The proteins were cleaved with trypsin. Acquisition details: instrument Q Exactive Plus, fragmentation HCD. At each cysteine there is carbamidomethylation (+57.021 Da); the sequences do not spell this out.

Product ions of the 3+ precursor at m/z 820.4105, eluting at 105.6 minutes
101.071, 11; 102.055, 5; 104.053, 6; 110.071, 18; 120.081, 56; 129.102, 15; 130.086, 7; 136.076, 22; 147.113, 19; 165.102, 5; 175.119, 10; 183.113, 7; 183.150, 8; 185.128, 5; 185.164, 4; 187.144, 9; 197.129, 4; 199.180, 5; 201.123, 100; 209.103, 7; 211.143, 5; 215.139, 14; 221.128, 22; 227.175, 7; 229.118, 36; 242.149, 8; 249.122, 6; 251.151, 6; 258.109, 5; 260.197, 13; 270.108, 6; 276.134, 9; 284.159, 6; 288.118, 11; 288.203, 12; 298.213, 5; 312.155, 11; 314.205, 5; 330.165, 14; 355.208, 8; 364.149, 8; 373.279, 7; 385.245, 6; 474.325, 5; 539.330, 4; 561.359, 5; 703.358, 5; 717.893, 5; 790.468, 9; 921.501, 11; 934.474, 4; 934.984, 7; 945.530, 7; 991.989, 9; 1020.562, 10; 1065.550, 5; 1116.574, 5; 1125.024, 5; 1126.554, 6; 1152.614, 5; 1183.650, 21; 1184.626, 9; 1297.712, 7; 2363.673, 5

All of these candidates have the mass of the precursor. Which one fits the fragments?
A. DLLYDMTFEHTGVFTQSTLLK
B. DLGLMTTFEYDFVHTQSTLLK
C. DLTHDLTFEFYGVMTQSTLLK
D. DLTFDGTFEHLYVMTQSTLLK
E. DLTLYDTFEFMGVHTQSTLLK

D (DLTFDGTFEHLYVMTQSTLLK). Matched b and y fragment ions: 8 for A, 8 for B, 12 for C, 15 for D and 10 for E.

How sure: very strong
Explained peaks: immonium Q (101.07); immonium E (102.06); immonium M (104.05); immonium H (110.07); immonium F (120.08); y1-H2O (129.10); y1-NH3 (130.09); immonium Y (136.08); y1 (147.11); y3 2+ (187.14); int LT-H2O (197.13); int LL-CO (199.18); a2 (201.12); int LT (215.14); int TF-CO (221.13); int LL (227.18); b2 (229.12); int TF (249.12); int HL (251.15); y2 (260.20); b3-H2O (312.16); b3 (330.17); int TFD (364.15); y3 (373.28); y4 (474.33); y5 (561.36); y7 (790.47); y8 (921.50); y16 2+ (934.47); y16 2+ isotope (934.98); y17 2+ (991.99); y9 (1020.56); y18 2+ (1065.55); y10 (1183.65)